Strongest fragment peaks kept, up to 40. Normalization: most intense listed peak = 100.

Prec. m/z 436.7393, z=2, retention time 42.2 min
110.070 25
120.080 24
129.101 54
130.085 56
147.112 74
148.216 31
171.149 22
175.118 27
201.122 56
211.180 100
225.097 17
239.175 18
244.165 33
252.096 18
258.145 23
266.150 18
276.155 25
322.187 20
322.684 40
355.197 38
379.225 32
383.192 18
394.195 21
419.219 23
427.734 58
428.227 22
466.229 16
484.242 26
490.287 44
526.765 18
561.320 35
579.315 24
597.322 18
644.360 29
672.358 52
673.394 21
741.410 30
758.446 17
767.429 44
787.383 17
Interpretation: DLT[Dehydrated]ATLEK
Assignment confidence: highly likely
Other contenders: none close
Theoretical neutral mass: 871.4651 Da
Precursor error: -1.2 ppm
Share of listed intensity explained: 54%
Backbone bonds with an ion: 7 of 7
Peaks accounted for: 129.10 -> y1-H2O | 130.09 -> y1-NH3 | 147.11 -> y1 | 201.12 -> a2 | 258.15 -> y2-H2O | 276.16 -> y2 | 322.68 -> y6²⁺ | 355.20 -> a4 | 379.23 -> y7²⁺ | 383.19 -> b4 | 427.73 -> prec-H2O²⁺ | 428.23 -> prec-NH3²⁺ | 466.23 -> b5-H2O | 484.24 -> b5 | 490.29 -> y4 | 561.32 -> y5 | 579.32 -> b6-H2O | 597.32 -> b6 | 644.36 -> y6

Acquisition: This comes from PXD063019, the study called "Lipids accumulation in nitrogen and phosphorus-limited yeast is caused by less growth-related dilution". The study covers Yarrowia lipolytica and Rhodotorula toruloides. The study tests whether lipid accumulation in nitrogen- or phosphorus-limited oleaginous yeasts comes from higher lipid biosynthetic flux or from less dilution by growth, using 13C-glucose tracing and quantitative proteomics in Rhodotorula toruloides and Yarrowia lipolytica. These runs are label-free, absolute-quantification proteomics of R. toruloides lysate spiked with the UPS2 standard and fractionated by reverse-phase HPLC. Sample conditions: strain: IFO0880; material: cells; method: label-free data-dependent acquisition, Orbitrap Fusion Lumos. Protein digestion was performed with trypsin. Fragment ions were generated by HCD.